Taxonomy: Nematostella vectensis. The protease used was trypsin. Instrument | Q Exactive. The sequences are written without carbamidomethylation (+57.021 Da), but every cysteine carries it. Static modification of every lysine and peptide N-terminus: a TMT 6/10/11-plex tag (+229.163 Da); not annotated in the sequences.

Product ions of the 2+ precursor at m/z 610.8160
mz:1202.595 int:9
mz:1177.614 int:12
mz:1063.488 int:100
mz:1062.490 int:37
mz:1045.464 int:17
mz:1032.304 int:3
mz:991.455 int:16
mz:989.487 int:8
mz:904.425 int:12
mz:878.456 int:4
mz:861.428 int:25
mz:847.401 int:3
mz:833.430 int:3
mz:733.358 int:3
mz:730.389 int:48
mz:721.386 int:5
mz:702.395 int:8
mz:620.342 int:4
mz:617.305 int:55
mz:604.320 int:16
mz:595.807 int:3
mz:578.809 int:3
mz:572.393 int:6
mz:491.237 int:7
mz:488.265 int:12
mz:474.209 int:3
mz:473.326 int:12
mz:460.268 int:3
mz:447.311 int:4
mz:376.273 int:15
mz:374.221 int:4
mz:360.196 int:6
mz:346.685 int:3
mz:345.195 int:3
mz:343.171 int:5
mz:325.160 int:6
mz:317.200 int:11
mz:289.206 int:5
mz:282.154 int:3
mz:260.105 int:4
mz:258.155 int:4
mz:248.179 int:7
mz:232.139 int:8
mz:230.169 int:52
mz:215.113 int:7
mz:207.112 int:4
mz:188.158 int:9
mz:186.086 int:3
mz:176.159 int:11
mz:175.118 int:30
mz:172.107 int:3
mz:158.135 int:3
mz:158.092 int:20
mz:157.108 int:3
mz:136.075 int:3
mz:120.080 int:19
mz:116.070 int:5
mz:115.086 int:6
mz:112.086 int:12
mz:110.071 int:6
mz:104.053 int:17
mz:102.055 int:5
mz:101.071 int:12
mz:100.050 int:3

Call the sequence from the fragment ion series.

The precursor, m/z 610.8160 with charge state 2+, has neutral mass 1219.617 Da.

The y ions, taken from the C-terminus, build up from water plus a proton (19.018):
y1 175.118: +156.100 = R
y2 232.139: +57.021 = G
y3 360.196: +128.057 = Q
y4 491.237: +131.041 = M
y5 604.320: +113.083 = L/I
y6 733.358: +129.038 = E
y7 847.401: +114.043 = N
y8 904.425: +57.024 = G
Gap from the last y ion to MH+: 316.20 = S with the terminal +229.16

With a proton (1.007) as the starting point, the b ladder from the N-terminus reads:
b1 317.200: +316.193 = S with the terminal +229.16
b2 374.221: +57.021 = G
b3 488.265: +114.044 = N
b4 617.305: +129.040 = E
b5 730.389: +113.084 = L/I
b6 861.428: +131.039 = M
b7 989.487: +128.059 = Q
From the final b ion to the full peptide (MH+, water subtracted): 213.13 = a gap that could be G + R, or N + V

Sequence matched: SGNELMQGR (theoretical mass 1219.618 Da). The mass differences alone cannot distinguish L from I.

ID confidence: 99%
Fragment annotation: immonium Q = 101.071 | immonium E = 102.055 | immonium M = 104.053 | immonium R-NH3 = 112.086 | y1-H2O = 157.108 | y1-NH3 = 158.092 | y1 = 175.118 | internal QG = 186.086 | y2-NH3 = 215.113 | cleaved tag = 230.169 | y2 = 232.139 | internal MQ = 260.105 | a1 = 289.206 | b1 = 317.200 | y3-NH3 = 343.171 | y3 = 360.196 | b2 = 374.221 | a3 = 460.268 | y4-NH3 = 474.209 | b3 = 488.265 | y4 = 491.237 | y5 = 604.320 | b4 = 617.305 | a5 = 702.395 | b5 = 730.389 | y6 = 733.358 | a6 = 833.430 | y7 = 847.401 | b6 = 861.428 | y8 = 904.425 | b7 = 989.487